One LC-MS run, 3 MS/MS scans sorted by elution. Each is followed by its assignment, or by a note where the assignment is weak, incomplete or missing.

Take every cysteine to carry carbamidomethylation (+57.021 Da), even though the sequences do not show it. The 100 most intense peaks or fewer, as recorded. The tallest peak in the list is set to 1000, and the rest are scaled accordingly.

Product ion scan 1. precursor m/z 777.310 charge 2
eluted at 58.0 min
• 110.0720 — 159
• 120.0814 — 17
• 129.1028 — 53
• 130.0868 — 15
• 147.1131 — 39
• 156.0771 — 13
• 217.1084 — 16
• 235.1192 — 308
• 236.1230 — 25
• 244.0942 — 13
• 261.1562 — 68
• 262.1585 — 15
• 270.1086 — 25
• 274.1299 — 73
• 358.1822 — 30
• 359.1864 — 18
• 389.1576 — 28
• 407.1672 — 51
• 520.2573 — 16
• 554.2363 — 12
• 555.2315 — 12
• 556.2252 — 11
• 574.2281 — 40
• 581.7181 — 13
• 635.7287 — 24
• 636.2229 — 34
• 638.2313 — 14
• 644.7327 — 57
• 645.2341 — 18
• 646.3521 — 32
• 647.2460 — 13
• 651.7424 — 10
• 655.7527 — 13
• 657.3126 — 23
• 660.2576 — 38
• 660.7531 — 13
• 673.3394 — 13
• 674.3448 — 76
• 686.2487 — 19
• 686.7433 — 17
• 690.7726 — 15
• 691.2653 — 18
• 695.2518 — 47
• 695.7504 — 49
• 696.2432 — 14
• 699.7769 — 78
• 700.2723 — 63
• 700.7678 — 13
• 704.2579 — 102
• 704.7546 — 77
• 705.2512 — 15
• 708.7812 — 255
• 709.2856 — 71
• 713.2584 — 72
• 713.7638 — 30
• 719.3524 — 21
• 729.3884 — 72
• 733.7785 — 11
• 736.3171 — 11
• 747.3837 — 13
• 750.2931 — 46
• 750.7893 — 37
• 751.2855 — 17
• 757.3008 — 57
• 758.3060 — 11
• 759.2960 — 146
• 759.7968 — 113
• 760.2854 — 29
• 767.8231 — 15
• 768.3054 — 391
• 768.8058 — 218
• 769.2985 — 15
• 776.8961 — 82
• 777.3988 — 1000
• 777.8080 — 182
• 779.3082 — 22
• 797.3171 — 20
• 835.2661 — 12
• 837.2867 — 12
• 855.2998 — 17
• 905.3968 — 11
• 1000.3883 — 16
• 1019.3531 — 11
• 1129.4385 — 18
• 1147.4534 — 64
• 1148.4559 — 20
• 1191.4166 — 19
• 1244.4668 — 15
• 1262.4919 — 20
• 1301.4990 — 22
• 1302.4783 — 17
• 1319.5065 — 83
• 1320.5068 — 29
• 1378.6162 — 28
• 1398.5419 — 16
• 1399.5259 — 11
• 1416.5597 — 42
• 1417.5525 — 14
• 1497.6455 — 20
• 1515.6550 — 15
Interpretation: HPGDFGADAQGAMNK, carrying a calcium ion in place of two protons (+37.947 Da) at an undetermined site
Confidence: good
Alternatives: none
Source protein: Myoglobin (MB, P02144)
Measured neutral mass: 1552.605 Da
Peak assignments: immonium H = 110.0720, immonium F = 120.0814, y_1-H2O = 129.1028, y_1-NH3 = 130.0868, y_1 = 147.1131, b_2-H2O = 217.1084, b_2 = 235.1192, b_2 13C = 236.1230, y_2 = 261.1562, y_2 13C = 262.1585, int(PGD) = 270.1086, b_3-H2O = 274.1299, b_4-H2O = 389.1576, b_4 = 407.1672, y_5 = 520.2573, b_5 = 554.2363, y_11++ = 574.2281, b_12++ = 581.7181, b_13-H2O++ = 638.2313, b_13++ = 647.2460, y_13-NH3++ = 651.7424, y_13++ = 660.2576, y_13++ 13C = 660.7531, b_14-H2O++ = 695.2518, b_14-NH3++ = 695.7504, y_14-H2O++ = 699.7769, y_14-H2O++ 13C = 700.2723, y_14-H2O++ 13C2 = 700.7678, b_14++ = 704.2579, b_14++ 13C = 704.7546, b_14++ 13C2 = 705.2512, y_14++ = 708.7812, y_14++ 13C = 709.2856, y_7 = 719.3524, parent-H2O++ = 768.3054, parent-H2O++ 13C = 768.8058, b_8 = 835.2661, y_8-NH3 = 855.2998, y_10 = 1000.3883, y_11-H2O = 1129.4385, y_11 = 1147.4534, y_11 13C = 1148.4559, y_12-H2O = 1244.4668, y_12 = 1262.4919, y_13-H2O = 1301.4990, y_13-NH3 = 1302.4783, y_13 = 1319.5065, y_13 13C = 1320.5068, y_14-H2O = 1398.5419, y_14-NH3 = 1399.5259, y_14 = 1416.5597, y_14 13C = 1417.5525

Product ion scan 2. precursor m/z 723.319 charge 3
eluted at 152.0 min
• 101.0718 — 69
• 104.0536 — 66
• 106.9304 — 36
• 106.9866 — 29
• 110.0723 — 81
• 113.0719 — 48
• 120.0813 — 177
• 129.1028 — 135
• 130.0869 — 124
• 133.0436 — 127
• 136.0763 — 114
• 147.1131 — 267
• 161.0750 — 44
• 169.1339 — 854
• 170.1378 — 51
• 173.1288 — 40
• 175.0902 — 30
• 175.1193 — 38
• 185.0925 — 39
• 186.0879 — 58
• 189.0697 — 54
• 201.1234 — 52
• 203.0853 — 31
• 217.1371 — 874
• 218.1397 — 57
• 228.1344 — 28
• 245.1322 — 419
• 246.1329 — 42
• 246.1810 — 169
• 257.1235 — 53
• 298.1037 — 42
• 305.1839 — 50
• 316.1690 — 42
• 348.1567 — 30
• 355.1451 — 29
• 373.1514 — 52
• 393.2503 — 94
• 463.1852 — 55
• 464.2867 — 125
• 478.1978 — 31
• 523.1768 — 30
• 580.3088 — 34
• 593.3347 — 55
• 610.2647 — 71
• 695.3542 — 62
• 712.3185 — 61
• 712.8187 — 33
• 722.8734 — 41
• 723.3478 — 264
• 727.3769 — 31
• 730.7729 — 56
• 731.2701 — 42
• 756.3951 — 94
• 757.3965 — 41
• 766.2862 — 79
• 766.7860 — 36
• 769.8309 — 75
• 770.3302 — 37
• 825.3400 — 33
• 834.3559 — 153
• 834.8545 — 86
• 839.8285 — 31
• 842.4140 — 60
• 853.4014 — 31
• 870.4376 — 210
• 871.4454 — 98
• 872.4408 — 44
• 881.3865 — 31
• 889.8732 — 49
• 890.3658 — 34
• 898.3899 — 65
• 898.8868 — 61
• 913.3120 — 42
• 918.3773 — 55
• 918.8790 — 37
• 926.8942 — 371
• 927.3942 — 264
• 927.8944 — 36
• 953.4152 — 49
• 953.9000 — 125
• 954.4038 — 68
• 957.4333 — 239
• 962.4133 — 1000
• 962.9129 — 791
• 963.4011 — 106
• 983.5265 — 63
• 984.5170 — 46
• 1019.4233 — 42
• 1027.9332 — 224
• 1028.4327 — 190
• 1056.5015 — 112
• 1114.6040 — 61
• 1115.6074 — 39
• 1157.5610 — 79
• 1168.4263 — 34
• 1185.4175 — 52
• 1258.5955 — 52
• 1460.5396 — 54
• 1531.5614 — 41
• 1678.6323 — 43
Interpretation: unknown
Measured neutral mass: 2166.935 Da

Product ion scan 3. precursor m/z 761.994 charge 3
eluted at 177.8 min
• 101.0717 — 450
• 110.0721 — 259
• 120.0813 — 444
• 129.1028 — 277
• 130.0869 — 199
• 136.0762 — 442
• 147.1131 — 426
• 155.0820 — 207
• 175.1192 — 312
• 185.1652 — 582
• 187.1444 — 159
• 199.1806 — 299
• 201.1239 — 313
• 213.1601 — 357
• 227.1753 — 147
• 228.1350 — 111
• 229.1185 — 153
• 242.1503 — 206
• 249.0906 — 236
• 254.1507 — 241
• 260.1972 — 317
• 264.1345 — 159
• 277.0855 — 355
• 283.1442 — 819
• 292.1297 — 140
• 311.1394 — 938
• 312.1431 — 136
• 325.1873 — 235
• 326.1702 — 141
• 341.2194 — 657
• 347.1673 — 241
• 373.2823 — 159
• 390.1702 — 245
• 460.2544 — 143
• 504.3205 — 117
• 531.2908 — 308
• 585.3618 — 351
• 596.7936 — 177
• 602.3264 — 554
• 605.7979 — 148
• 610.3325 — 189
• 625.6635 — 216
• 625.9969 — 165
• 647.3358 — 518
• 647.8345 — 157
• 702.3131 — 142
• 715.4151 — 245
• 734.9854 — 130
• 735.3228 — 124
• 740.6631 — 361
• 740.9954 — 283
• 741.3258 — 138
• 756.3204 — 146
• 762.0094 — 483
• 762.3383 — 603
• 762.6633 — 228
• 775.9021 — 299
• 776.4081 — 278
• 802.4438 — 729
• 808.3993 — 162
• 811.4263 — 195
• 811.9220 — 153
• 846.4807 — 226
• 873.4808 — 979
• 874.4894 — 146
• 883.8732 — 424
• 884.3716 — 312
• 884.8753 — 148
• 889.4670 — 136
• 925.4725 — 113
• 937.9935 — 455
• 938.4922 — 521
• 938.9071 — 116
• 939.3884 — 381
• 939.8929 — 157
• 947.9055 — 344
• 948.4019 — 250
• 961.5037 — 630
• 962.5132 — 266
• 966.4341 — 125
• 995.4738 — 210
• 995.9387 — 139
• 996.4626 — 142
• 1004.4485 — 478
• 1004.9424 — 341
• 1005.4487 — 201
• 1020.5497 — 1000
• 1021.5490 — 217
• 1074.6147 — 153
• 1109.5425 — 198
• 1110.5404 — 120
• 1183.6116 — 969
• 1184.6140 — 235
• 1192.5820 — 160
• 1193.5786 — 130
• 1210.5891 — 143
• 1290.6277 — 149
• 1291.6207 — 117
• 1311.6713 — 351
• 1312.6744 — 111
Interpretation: M[Oxidation]ELQSALEEAEASLEHEEGK with a calcium ion in place of two protons (+37.947 Da); the site is not settled
Confidence: tentative
Alternatives: none
Measured neutral mass: 2282.960 Da
Peak assignments: immonium Q = 101.0717, immonium H = 110.0721, y_1-H2O = 129.1028, y_1-NH3 = 130.0869, y_1 = 147.1131, a_2 = 249.0906, b_2 = 277.0855, b_3-CH4SO = 326.1702, b_3 = 390.1702, parent-CH4SO+++ = 740.6631, parent-CH4SO+++ 13C = 740.9954, parent-CH4SO+++ 13C2 = 741.3258, parent-NH3+++ = 756.3204, y_16++ = 883.8732, y_16++ 13C = 884.3716, y_16++ 13C2 = 884.8753, y_17-H2O++ = 938.9071, y_17-NH3++ = 939.3884, y_17-NH3++ 13C = 939.8929, y_17++ = 947.9055, y_17++ 13C = 948.4019, y_18-NH3++ = 995.9387, y_18++ = 1004.4485, y_18++ 13C = 1004.9424, y_18++ 13C2 = 1005.4487

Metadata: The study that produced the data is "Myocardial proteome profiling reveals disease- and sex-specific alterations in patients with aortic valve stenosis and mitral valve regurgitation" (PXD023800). The sample comes from Homo sapiens. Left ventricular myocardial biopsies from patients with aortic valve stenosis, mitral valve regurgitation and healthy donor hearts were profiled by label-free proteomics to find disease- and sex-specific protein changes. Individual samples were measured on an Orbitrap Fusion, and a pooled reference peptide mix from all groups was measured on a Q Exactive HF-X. SDS lysis, bead homogenisation, SP3 clean-up, trypsin/LysC digestion, StageTips; pooled peptide reference; nanoLC C18 200-min gradient; Q Exactive HF-X Top20 DDA (reference) or Orbitrap Fusion (individual samples); label-free. The sample: run type: pooled QC; method: Q Exactive HF-X, label-free data-dependent acquisition, unfractionated. Digestion: trypsin. Note that fragmentation was by HCD.